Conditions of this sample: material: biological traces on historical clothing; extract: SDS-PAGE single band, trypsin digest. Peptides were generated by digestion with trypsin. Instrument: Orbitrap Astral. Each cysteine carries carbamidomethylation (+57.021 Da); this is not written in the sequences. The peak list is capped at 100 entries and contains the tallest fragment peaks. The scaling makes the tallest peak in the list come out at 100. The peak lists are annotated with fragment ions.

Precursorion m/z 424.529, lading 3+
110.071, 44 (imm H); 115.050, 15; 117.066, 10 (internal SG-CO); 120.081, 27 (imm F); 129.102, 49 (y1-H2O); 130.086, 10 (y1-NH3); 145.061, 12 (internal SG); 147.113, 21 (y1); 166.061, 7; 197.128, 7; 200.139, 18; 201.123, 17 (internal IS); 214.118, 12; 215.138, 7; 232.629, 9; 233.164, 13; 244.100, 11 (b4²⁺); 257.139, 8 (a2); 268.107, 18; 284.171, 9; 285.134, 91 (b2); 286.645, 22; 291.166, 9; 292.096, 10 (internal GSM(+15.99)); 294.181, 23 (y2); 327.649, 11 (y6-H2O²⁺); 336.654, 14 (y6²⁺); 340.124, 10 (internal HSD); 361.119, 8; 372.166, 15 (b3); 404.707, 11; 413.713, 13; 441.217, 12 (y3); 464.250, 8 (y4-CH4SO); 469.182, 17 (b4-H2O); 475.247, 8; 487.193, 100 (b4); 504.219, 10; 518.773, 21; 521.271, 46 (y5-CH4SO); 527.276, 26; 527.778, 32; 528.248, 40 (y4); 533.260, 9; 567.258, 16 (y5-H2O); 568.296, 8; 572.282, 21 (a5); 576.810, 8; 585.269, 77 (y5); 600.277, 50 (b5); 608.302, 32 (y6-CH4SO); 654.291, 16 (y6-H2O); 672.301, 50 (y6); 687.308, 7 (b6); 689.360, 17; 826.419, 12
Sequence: FHSDISGSM(+15.99)FK (confidence 99%)
Modifications: oxidation on M9; Theoretical neutral mass: 1270.5652 Da; Bonds covered: 9 of 10; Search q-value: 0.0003